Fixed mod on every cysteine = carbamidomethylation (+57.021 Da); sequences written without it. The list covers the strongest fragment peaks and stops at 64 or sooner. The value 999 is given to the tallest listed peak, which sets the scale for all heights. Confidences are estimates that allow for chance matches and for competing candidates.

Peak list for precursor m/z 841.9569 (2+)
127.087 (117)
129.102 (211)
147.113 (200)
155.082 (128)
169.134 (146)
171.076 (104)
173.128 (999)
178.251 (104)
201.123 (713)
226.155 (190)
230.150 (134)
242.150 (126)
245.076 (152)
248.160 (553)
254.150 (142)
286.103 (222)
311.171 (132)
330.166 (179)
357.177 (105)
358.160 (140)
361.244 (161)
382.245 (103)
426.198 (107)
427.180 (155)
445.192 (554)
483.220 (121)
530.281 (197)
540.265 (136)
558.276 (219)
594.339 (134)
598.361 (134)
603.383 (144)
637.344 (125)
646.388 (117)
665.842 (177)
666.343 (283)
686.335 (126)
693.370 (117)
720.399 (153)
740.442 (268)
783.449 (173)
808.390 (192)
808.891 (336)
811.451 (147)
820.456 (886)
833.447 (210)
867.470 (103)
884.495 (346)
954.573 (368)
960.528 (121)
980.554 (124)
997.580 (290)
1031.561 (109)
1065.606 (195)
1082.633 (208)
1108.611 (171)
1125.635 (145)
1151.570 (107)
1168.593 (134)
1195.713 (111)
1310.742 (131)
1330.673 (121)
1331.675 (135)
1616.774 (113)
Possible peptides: {"SLEDLQLTHNK[Carbamyl]ITK": "90%"}
Formula: C72H123N21O25
Calculated mass: 1681.8999 Da
Backbone bonds with an ion: 12 of 13
From protein: Lumican (LUM, P51884)
Residues: 138-151
Species: Homo sapiens
Assigned peaks: 129.102 = y1-H2O; 147.113 = y1; 173.128 = a2; 201.123 = b2; 230.150 = y2-H2O; 242.150 = int LQ; 245.076 = int ED; 248.160 = y2; 330.166 = b3; 357.177 = int DLQ; 358.160 = int LED; 361.244 = y3; 427.180 = b4-H2O; 445.192 = b4; 530.281 = a5; 540.265 = b5-H2O; 558.276 = b5; 646.388 = y5; 686.335 = b6; 783.449 = y6; 833.447 = p-NH3 2+; 867.470 = y7-NH3; 884.495 = y7; 980.554 = y8-NH3; 997.580 = y8; 1108.611 = y9-NH3; 1125.635 = y9; 1151.570 = b10

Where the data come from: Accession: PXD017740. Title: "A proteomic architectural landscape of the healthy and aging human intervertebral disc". Sample: Homo sapiens. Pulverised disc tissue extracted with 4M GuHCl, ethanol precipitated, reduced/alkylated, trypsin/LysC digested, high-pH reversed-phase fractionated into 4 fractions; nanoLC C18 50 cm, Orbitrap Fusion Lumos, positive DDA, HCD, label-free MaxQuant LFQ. The protease used was trypsin. Instrument used: Orbitrap Fusion Lumos. Fragmentation used: HCD.